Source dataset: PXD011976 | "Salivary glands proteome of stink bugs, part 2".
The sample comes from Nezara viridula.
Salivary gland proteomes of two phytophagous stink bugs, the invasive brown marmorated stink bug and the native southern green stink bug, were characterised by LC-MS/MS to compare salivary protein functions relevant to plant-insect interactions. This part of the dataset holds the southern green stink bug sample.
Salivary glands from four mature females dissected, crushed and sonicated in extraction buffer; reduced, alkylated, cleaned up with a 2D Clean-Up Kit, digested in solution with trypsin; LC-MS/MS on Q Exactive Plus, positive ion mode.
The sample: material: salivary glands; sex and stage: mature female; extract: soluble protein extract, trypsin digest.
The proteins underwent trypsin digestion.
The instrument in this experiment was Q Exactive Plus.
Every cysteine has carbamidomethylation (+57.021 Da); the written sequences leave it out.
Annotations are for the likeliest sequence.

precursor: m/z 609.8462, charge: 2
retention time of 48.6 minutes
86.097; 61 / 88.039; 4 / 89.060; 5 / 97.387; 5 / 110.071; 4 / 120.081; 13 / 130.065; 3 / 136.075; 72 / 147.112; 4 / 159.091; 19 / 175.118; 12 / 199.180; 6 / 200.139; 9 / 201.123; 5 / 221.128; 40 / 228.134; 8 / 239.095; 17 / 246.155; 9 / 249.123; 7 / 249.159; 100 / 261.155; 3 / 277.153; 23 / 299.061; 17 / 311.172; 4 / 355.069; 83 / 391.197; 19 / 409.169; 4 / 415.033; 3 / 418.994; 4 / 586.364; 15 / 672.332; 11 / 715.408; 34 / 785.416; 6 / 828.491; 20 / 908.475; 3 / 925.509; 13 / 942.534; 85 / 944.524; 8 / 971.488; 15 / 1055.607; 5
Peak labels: 249.159: a2, 942.534: y8, 136.075: imm. Y, 86.097: imm. L/I, 715.408: y6, 277.153: b2, 828.491: y7, 391.197: b3, 586.364: y5, 925.509: y8-NH3, 175.118: y1, 200.139: IN-CO internal, 246.155: y2, 228.134: IN internal, 1055.607: y9
Match: YINLENLLAR
Assignment confidence: confident, 99%
PTMs: none
Backbone bonds with an ion: 7 of 9
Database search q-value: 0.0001
Source protein: WD40 repeat-containing protein SMU1 (NEZAVI_LOCUS15853, A0A9P0MXX6)
Protein positions: 114-123
Species: Nezara viridula
Order taken from the database: N6-L8